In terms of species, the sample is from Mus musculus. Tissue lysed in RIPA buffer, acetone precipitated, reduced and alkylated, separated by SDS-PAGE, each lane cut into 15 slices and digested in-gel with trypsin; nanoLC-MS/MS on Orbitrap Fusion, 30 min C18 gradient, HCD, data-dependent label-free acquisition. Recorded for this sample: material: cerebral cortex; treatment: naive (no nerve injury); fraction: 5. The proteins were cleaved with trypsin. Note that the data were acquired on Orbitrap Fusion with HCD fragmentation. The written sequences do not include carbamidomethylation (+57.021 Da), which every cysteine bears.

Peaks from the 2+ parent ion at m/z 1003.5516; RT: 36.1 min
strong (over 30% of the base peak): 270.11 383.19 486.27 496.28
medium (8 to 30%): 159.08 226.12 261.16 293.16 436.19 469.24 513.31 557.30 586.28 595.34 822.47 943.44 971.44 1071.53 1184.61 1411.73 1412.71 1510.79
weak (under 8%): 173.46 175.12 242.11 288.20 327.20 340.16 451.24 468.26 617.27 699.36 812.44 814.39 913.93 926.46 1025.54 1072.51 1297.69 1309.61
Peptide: (+26)-DQLIVNLLKEEQAPQNK
Est. probability: 90%
Mods: an acetaldehyde adduct on the N-terminus
Mass error: +2.1 ppm
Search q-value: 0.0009
Source protein: L-lactate dehydrogenase A chain (Ldha, P06151)
Measured neutral mass: 2005.089 Da
Stretches of unproven order: D1-Q2, E11-Q12, P14-Q15, N16-K17
What each peak is: internal PQ 226.12; a2 242.11; y2 261.16; b2 270.11; internal IVN 327.20; internal PQN 340.16; b3 383.19; y4-NH3 469.24; y4 486.27; b4 496.28; y5 557.30; b5 595.34; y14++ 812.44; y7 814.39; b7 822.47; y8 943.44; y9 1071.53; y10 1184.61; y11 1297.69; y12 1411.73; y13 1510.79